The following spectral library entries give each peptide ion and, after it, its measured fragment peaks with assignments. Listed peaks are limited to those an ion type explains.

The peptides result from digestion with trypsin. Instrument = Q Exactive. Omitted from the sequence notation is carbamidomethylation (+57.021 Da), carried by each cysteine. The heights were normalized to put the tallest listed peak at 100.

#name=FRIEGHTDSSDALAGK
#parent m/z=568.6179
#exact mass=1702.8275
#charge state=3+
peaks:
101.108 | 3% imm K
102.056 | 2% imm E
110.072 | 53% imm H
120.081 | 13% imm F
129.103 | 64% y1-H2O
130.086 | 23% y1-NH3
147.113 | 22% y1
187.108 | 9% y2-NH3
204.135 | 33% y2
274.105 | 3% int SDA
275.172 | 22% y3
287.150 | 6% b2-NH3
304.176 | 6% b2
388.257 | 2% y4
421.221 | 6% b7(2+)
459.294 | 4% y5
513.246 | 6% b9-H2O(2+)
546.305 | 11% b4
575.334 | 3% a5
603.327 | 21% b5
661.358 | 3% y7
712.386 | 70% a6
740.385 | 30% b6
748.381 | 4% y8
938.448 | 15% b8-H2O
956.469 | 26% b8
1043.491 | 10% b9
1112.510 | 4% b10-H2O
1227.543 | 88% b11-H2O
1245.553 | 100% b11
1298.580 | 24% b12-H2O
1316.586 | 21% b12
$$$$
ID confidence: 0.99

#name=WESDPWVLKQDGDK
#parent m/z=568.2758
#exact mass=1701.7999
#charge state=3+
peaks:
101.070 | 11% imm Q
129.103 | 67% y1-H2O
130.087 | 44% y1-NH3
147.113 | 63% y1
159.092 | 100% imm W
319.163 | 21% y3
383.211 | 6% int PWV
434.189 | 7% y4
545.223 | 12% y5-NH3
562.248 | 19% y5
597.238 | 8% b5-H2O
690.340 | 27% y6
694.346 | 6% y12(2+)
803.425 | 25% y7
902.494 | 40% y8
1185.628 | 22% y10
$$$$
ID confidence: 0.99

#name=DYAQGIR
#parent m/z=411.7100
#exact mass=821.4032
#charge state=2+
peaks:
101.071 | 4% imm Q
136.076 | 54% imm Y
143.118 | 6% int GI-CO
158.093 | 10% y1-NH3
171.113 | 6% int GI
175.120 | 23% y1
251.103 | 100% a2
257.125 | 8% int AQG
261.087 | 2% b2-H2O
271.178 | 2% y2-NH3
279.098 | 8% b2
328.199 | 7% y3-NH3
345.225 | 13% y3
455.270 | 1% y4-H2O
456.258 | 8% y4-NH3
473.284 | 20% y4
527.296 | 3% y5-NH3
544.322 | 65% y5
$$$$
ID confidence: 0.99

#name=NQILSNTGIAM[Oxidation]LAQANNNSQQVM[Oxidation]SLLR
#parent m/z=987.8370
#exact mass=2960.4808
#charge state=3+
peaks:
101.070 | 8% imm Q
175.119 | 22% y1
226.082 | 23% b2-NH3
243.109 | 100% b2
288.203 | 12% y2
356.192 | 57% b3
401.288 | 7% y3
469.278 | 8% b4
488.319 | 26% y4
571.355 | 10% y5-CH4SO
635.355 | 22% y5
734.423 | 11% y6
798.483 | 7% y7-CH4SO
926.543 | 5% y8-CH4SO
1191.625 | 5% y10
1192.618 | 5% y10 M+1
1355.698 | 10% y12-CH4SO
1419.690 | 11% y12
$$$$
ID confidence: 0.99

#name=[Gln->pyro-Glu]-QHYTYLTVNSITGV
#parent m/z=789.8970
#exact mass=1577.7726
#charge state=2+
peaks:
101.072 | 4% imm Q
110.072 | 9% imm H
118.087 | 24% y1
131.082 | 19% int TG-CO
136.076 | 40% imm Y
141.067 | 4% int TG-H2O
159.077 | 59% int TG
173.128 | 22% int TV-CO
175.108 | 41% y2
183.113 | 3% int TV-H2O
184.072 | 14% int NS-H2O
187.144 | 5% int LT-CO
197.129 | 3% int LT-H2O
201.124 | 17% int TV
202.083 | 14% int NS
214.119 | 6% int VN
215.139 | 17% int LT
221.105 | 31% a2
249.099 | 100% b2
265.118 | 4% int YT
276.156 | 33% y3
302.173 | 5% int SIT
315.168 | 17% int TVN
412.163 | 66% b3
495.202 | 95% b4-H2O
513.211 | 93% b4
648.276 | 15% a5
658.262 | 97% b5-H2O
676.276 | 67% b5
872.399 | 76% b7-H2O
873.387 | 34% b7-NH3
971.460 | 16% b8-H2O
$$$$
ID confidence: 0.99

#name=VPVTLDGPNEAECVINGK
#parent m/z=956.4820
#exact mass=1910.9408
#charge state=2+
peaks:
129.103 | 19% y1-H2O
130.086 | 5% y1-NH3
133.043 | 11% imm C(cam)
147.113 | 6% y1
155.082 | 5% int GP
169.134 | 65% a2
186.124 | 5% y2-H2O
187.145 | 10% int TL-CO
197.129 | 100% b2
201.124 | 11% int VT
204.136 | 22% y2
212.103 | 9% int PN
215.140 | 5% int TL
228.134 | 3% int IN
269.126 | 3% int GPN
278.187 | 3% b3-H2O
280.166 | 38% int PVT-H2O
296.198 | 22% b3
298.177 | 45% int PVT
301.150 | 14% y3-NH3
318.178 | 49% y3
330.166 | 5% int TLD
341.147 | 5% int PNE
369.250 | 4% a4
379.236 | 24% b4-H2O
397.244 | 20% b4
398.166 | 4% int GPNE
411.262 | 7% int PVTL
414.237 | 9% y4-NH3
431.264 | 25% y4
526.286 | 14% int PVTLD
530.328 | 4% y5
625.355 | 7% b6
690.357 | 20% y6
819.398 | 12% y7
890.447 | 8% y8
1022.511 | 4% b10
1287.594 | 19% y12
1402.613 | 16% y13
$$$$
ID confidence: 0.99